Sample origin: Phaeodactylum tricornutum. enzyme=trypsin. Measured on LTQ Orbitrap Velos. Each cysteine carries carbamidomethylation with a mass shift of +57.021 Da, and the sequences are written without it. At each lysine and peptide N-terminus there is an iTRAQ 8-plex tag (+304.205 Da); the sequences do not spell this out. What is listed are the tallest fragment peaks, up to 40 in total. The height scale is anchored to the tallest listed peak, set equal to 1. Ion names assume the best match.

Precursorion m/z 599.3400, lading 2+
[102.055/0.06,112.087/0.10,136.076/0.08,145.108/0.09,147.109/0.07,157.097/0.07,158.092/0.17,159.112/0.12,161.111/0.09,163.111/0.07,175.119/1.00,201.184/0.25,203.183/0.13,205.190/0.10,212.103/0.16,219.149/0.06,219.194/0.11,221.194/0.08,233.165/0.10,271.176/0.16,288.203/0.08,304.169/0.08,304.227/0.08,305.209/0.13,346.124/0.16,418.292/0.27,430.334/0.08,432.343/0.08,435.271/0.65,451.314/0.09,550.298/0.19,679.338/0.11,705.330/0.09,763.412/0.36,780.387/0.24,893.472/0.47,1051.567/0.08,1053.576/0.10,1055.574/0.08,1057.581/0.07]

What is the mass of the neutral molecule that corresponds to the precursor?
That works out to 1196.665 Da: (m/z − 1.00728) × 2.

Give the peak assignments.
y(1) (175.119), y(2) (288.203), y(3) (435.271), y(4) (550.298), y(5) (679.338), y(6) (780.387), b(1) (418.292), b(4) (763.412), y(1)-NH3 (158.092), y(2)-NH3 (271.176), internal TQ[Deamidated]D (346.124), Imm-R-NH3 (112.087)

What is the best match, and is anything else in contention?
LTQ[Deamidated]DFLR
Reliability: near certain, 99%
Alternative assignments: none in contention